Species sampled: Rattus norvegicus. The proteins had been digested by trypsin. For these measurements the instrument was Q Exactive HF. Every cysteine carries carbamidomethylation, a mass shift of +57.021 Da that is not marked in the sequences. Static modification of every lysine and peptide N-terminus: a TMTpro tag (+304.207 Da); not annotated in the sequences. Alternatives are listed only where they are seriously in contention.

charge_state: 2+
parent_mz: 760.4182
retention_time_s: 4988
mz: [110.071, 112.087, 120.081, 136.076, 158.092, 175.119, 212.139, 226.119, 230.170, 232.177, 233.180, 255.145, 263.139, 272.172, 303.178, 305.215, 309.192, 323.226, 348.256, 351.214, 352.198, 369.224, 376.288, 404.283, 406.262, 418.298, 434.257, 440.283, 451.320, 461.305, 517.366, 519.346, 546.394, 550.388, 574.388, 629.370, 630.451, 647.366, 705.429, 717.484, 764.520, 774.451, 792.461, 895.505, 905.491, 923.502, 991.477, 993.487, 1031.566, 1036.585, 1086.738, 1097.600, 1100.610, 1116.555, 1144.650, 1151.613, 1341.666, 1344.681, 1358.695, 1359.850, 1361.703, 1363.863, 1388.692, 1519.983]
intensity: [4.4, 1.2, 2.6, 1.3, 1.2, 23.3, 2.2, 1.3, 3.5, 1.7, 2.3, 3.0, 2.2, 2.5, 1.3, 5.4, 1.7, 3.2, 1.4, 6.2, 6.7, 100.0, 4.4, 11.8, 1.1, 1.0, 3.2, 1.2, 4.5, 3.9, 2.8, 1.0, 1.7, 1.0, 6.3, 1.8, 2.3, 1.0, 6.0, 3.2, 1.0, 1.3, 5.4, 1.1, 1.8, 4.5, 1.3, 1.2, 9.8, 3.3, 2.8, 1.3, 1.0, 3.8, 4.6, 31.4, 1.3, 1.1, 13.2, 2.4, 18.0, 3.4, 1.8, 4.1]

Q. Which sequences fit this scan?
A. VGLMSMIDPPR
Confidence: 0.99

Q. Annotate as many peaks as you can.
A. 175.119 -> y1, 272.172 -> y2, 369.224 -> y3, 1116.555 -> y10, 404.283 -> b1, 461.305 -> b2, 574.388 -> b3, 705.429 -> b4, 792.461 -> b5, 923.502 -> b6, 1036.585 -> b7, 1151.613 -> b8, 158.092 -> y1-NH3, 255.145 -> y2-NH3, 351.214 -> y3-H2O, 352.198 -> y3-NH3, 774.451 -> b5-H2O, 905.491 -> b6-H2O, 376.288 -> a1, 546.394 -> a3, 895.505 -> a6, 112.087 -> immonium R-NH3, 305.215 -> tag ion

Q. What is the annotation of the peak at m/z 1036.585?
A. Peak at m/z 1036.585, assigned b7: the first 7 residues (VGLMSMI), charge 1+.

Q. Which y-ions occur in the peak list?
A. y1, y2, y3 and y10.

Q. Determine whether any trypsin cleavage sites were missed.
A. No site was missed.

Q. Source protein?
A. Sodium/potassium-transporting ATPase subunit alpha-2 (Atp1a2, P06686), residues 583 to 593; number of other genes with the same peptide: 1.